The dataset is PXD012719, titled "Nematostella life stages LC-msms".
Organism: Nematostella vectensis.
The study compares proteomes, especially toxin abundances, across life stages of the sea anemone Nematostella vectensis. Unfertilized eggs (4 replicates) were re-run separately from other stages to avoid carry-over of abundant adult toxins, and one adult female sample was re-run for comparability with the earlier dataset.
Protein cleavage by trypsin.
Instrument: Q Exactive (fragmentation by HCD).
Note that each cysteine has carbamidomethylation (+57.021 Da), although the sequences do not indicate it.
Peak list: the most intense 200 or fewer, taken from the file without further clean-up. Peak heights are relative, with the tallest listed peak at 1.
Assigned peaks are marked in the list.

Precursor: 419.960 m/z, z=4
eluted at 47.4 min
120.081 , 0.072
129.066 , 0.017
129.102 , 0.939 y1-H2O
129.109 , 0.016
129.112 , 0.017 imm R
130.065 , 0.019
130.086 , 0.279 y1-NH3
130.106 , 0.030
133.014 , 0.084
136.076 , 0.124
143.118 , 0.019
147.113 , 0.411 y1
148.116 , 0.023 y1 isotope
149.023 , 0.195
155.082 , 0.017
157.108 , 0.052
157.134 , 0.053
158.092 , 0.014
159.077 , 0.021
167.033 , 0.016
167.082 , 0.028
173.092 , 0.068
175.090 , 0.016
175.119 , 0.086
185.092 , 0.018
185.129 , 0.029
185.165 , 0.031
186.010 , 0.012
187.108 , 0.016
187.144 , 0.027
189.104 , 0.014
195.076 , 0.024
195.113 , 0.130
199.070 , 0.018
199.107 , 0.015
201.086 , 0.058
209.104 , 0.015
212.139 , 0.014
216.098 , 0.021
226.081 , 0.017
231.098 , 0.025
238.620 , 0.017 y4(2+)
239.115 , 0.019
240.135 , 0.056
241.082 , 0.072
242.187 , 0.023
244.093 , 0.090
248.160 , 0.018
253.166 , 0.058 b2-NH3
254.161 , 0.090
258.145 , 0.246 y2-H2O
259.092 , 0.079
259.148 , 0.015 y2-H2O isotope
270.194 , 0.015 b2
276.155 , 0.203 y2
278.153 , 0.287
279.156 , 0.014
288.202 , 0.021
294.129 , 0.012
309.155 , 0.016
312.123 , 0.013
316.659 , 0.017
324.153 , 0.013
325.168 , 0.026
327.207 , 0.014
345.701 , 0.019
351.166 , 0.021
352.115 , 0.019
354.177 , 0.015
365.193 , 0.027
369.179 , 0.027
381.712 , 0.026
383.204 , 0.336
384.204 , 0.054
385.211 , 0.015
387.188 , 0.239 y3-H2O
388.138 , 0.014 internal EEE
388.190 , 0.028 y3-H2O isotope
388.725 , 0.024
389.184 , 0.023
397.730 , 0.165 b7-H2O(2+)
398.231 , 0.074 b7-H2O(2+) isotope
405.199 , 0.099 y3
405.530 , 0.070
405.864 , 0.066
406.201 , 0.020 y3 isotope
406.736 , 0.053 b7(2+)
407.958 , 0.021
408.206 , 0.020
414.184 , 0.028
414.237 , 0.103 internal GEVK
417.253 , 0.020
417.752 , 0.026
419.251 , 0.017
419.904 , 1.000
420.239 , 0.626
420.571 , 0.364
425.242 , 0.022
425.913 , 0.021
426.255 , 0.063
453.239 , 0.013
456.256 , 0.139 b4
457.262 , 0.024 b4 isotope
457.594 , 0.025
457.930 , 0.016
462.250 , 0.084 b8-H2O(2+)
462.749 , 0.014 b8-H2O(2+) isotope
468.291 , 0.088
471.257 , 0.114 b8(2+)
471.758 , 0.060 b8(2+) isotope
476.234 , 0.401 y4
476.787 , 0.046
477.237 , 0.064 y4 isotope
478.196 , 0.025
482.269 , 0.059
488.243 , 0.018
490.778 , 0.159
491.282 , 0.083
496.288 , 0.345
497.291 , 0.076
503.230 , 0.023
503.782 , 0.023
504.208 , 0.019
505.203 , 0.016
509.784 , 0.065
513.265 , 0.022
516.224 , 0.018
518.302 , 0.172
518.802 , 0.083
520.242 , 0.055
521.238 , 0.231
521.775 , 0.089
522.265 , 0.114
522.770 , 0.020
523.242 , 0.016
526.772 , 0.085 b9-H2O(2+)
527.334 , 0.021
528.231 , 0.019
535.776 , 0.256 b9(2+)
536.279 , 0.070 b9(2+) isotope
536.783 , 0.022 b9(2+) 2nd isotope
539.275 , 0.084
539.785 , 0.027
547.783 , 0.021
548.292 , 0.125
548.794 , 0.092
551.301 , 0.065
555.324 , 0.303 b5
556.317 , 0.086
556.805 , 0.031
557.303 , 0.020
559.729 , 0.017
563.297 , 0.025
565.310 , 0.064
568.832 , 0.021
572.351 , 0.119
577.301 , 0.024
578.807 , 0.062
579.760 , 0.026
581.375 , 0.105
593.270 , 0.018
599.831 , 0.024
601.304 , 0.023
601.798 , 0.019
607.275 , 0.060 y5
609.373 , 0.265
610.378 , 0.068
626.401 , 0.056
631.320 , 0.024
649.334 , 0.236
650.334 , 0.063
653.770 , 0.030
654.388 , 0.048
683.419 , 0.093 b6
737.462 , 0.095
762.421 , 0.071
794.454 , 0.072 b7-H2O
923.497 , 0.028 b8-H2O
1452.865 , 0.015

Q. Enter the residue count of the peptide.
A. Peptide length = 14 residues.

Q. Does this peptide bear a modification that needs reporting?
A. Modifications to report: none.

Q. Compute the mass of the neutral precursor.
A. Applying (m/z − 1.00728) × 4 yields 1675.811 Da.

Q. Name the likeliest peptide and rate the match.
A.
1. LRGEVKEEEMAEEK, probability 0.99
Likely co-fragmented peptide: RPEILKNEMK, 3+, precursor 419.90. Ions: 254.161 -> b2, 278.153 -> y2, 383.204 -> b3, 496.288 -> b4, 521.238 -> y4, 609.373 -> b5, 649.334 -> y5, 737.462 -> b6, 762.421 -> y6